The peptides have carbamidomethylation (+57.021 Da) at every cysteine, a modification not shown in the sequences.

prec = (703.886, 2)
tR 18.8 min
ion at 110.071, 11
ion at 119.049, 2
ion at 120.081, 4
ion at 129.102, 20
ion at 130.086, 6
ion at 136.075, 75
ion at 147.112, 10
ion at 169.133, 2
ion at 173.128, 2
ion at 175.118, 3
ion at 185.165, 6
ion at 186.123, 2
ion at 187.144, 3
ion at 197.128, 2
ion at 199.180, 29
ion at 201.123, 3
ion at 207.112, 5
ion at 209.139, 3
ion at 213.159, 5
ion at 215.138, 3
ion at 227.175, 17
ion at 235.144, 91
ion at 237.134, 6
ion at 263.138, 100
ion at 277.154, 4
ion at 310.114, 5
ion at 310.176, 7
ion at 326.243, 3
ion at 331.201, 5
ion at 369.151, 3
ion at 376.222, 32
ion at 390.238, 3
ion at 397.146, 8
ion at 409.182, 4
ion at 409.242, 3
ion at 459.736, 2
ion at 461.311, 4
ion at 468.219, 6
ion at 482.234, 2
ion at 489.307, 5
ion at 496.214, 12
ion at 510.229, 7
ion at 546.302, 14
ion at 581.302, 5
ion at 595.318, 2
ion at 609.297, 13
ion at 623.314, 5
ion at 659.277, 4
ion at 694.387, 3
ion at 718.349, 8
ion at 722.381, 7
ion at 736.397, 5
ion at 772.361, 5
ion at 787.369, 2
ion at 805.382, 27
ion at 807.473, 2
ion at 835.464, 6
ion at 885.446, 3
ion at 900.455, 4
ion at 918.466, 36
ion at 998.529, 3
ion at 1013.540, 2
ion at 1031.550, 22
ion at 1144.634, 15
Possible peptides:
* YVIILSGDHVYK (0.99)
Modified residues: none; Molecular formula: C67H103N15O18; Calculated monoisotopic mass: 1405.7606 Da; Residues the ladder does not order: Y1-V2, G7-D8
Fragment annotation:
| m/z | ion |
|---|---|
| 147.11 | y1 |
| 310.18 | y2 |
| 409.24 | y3 |
| 546.30 | y4 |
| 718.35 | y6 |
| 805.38 | y7 |
| 918.47 | y8 |
| 459.74 | y8 2+ |
| 1031.55 | y9 |
| 1144.63 | y10 |
| 263.14 | b2 |
| 376.22 | b3 |
| 489.31 | b4 |
| 998.53 | b9 |
| 129.10 | y1-H2O |
| 130.09 | y1-NH3 |
| 787.37 | y7-H2O |
| 900.46 | y8-H2O |
| 1013.54 | y9-H2O |
| 235.14 | a2 |
| 461.31 | a4 |
| 173.13 | int. LS-CO |
| 185.17 | int. VI-CO |
| 199.18 | int. II-CO |
| 201.12 | int. LS |
| 209.14 | int. HV-CO |
| 213.16 | int. VI |
| 227.18 | int. II |
| 237.13 | int. HV |
| 310.11 | int. GDH |
| 326.24 | int. VII |
| 397.15 | int. SGDH |
| 409.18 | int. GDHV |
| 110.07 | Imm-H |
| 136.08 | Imm-Y |

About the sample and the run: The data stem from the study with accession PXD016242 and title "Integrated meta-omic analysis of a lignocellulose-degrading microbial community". Digested with trypsin. The fragmentation method was HCD, and the measurements were made on Q Exactive.